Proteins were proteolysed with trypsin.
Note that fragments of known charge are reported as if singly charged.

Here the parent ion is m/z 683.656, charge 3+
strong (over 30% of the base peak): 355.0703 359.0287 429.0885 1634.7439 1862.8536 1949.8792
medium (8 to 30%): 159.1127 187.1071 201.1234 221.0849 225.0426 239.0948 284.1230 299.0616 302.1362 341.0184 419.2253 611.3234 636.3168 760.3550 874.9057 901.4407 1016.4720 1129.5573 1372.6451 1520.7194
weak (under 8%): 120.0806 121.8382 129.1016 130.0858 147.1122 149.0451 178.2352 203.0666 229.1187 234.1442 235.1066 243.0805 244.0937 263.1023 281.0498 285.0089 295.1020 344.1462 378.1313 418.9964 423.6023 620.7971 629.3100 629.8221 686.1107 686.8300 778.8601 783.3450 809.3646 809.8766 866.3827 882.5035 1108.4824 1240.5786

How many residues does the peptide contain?
A total of 18 residues.

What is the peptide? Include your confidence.
VSDIDFDQIDNRPDGQSK
Reliability: 99%

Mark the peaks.
120.0806 imm(F), 129.1016 y1-H2O, 130.0858 y1-NH3, 147.1122 y1, 159.1127 a2, 187.1071 b2, 234.1442 y2, 284.1230 b3-H2O, 302.1362 b3, 344.1462 internal-DID, 378.1313 internal-DFD, 419.2253 y4, 620.7971 y11-NH3^2, 629.3100 y11^2, 686.8300 y12^2, 760.3550 y13^2, 809.3646 y14-NH3^2, 901.4407 y8, 1016.4720 y9, 1129.5573 y10, 1240.5786 y11-NH3, 1372.6451 y12, 1634.7439 y14, 1862.8536 y16, 1949.8792 y17

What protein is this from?
Beta-galactosidase (LOC113504558, A0A7E5WQU6, Trichoplusia ni), residues 2543 to 2560.

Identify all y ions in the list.
y1, y2, y4, y8, y9, y10, y11, y12, y13, y14, y16 and y17.

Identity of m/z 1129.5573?
You are looking at y10 at m/z 1129.5573, which corresponds to the last 10 residues (IDNRPDGQSK), charge 1+.

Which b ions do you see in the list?
b2 and b3.